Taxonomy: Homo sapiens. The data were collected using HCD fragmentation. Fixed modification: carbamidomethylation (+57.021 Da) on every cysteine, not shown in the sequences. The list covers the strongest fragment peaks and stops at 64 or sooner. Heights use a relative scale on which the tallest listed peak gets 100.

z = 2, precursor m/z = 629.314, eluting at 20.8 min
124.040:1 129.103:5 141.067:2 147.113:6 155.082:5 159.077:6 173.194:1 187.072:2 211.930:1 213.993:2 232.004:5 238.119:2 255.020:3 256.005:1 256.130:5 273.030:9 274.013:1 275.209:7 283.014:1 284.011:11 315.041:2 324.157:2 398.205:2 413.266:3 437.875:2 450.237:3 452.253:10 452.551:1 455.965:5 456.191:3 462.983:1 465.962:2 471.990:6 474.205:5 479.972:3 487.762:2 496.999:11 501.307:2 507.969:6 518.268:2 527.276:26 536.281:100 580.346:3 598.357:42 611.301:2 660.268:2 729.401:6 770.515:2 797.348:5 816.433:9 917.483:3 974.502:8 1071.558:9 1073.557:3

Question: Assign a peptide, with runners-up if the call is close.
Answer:
* GEPGTSMPPEKK [99%]

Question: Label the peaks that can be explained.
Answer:
147.11 y1
275.21 y2
501.31 y4
598.36 y5
729.40 y6
816.43 y7
917.48 y8
974.50 y9
487.76 y9++
1071.56 y10
536.28 y10++
187.07 b2
660.27 b7
129.10 y1-H2O
580.35 y5-H2O
450.24 y8-H2O++
527.28 y10-H2O++
159.08 a2
256.13 a3
155.08 PG internal
324.16 PPE internal
452.25 PPEK internal
474.21 PGTSM internal

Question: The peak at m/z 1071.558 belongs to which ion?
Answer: The ion observed at m/z 1071.558 is y10. It represents the last 10 residues (PGTSMPPEKK), charge 1+.

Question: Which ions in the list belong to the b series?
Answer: b2 and b7.